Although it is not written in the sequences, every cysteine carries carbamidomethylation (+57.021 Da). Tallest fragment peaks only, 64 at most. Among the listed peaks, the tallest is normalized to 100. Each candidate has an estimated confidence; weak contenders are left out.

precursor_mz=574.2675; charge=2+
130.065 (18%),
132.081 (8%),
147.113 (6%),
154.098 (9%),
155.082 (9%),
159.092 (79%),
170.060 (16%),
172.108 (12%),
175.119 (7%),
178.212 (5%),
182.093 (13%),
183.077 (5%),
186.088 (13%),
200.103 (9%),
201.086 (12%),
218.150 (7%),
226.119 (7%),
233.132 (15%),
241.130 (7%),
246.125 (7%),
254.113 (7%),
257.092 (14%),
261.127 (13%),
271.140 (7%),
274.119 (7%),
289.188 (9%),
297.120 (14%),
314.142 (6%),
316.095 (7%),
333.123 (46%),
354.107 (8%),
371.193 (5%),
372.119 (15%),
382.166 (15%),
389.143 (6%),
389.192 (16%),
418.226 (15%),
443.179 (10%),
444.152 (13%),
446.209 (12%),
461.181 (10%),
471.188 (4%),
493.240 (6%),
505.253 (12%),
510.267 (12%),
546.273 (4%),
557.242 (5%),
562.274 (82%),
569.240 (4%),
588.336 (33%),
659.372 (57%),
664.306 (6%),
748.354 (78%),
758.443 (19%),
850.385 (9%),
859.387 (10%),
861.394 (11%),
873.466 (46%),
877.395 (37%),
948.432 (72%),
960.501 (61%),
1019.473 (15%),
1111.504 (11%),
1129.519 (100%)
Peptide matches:
1. QAAEWGGWSR: very strong
Mods: none; Chemical formula: C51H70N16O15; Calculated monoisotopic mass: 1146.5207 Da; Matched intensity: 37%; Bonds covered: 7 of 9; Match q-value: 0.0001; Protein match: uS12 prolyl 3-hydroxylase (LOC113500247, A0A7E5W7Z7); Species: Trichoplusia ni; Precursor neutral mass: 1146.520 Da; Order taken from the database: G7-S9
What each peak is:
y1 +R 175.12
y4 +GWS 505.25
y5 +G 562.27
y6 +W 748.35
y7 +E 877.40
y8 +A 948.43
y9 +A 1019.47
b2 +QA 200.10
b3 +A 271.14
y7-18 859.39
b2-18 182.09
b2-17 183.08
b3-17 254.11
b5-17 569.24
a2 172.11
imm(W) 159.09

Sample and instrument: Organisms in this study: Spodoptera frugiperda and Trichoplusia ni. Sample details: strain: High Five; material: cells; extract: tryptic peptides, high pH reversed-phase prefractionated; method: MaxQuant Andromeda peak list, HCD FTMS. Proteolysis: trypsin. Processing: isotope clusters collapsed and converted to charge 1; other peaks left as measured.